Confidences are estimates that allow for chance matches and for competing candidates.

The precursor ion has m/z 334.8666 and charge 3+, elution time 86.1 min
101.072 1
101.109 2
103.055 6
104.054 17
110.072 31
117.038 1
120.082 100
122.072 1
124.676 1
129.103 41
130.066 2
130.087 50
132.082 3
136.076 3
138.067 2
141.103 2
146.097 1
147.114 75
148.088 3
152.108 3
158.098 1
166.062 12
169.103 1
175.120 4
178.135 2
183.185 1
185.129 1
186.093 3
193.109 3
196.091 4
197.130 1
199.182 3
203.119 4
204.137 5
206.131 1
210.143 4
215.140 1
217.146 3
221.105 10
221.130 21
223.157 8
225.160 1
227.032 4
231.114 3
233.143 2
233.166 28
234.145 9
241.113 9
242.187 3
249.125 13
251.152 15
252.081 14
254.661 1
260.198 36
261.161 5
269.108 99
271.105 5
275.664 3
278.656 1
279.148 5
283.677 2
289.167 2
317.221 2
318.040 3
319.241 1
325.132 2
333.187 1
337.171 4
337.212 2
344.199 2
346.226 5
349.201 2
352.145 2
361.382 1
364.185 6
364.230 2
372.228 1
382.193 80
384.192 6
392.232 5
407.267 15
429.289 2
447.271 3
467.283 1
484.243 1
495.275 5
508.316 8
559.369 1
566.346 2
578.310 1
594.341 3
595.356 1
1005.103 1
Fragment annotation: 147.114 = y(1), 260.198 = y(2), 407.267 = y(3), 204.137 = y(3)²⁺, 508.316 = y(4), 254.661 = y(4)²⁺, 269.108 = b(2), 382.193 = b(3), 495.275 = b(4), 129.103 = y(1)-H2O, 130.087 = y(1)-NH3, 242.187 = y(2)-H2O, 364.185 = b(3)-H2O, 578.310 = b(5)-H2O, 241.113 = a(2), 467.283 = a(4), 197.130 = int(LT-H2O), 215.140 = int(LT), 221.130 = int(TF-CO), 223.157 = int(HL-CO), 231.114 = int(TF-H2O), 233.166 = int(FI-CO), 249.125 = int(TF), 251.152 = int(HL), 261.161 = int(FI), 101.109 = immonium K, 104.054 = immonium M, 110.072 = immonium H, 120.082 = immonium F
Candidates:
1. MHLLTFIK - 99%
Formula: C48H79N11O10S
Explained intensity: 78%
Precursor neutral mass: 1001.578 Da
Residues whose order the peaks leave open: M1-H2

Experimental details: The sample was taken from Candida albicans. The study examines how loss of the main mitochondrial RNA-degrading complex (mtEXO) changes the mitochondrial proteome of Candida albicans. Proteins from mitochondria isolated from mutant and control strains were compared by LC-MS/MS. Sample conditions: material: isolated mitochondria; extract: FASP trypsin digest. The proteins had been digested by trypsin. How were the spectra acquired? On LTQ Orbitrap Elite, using HCD.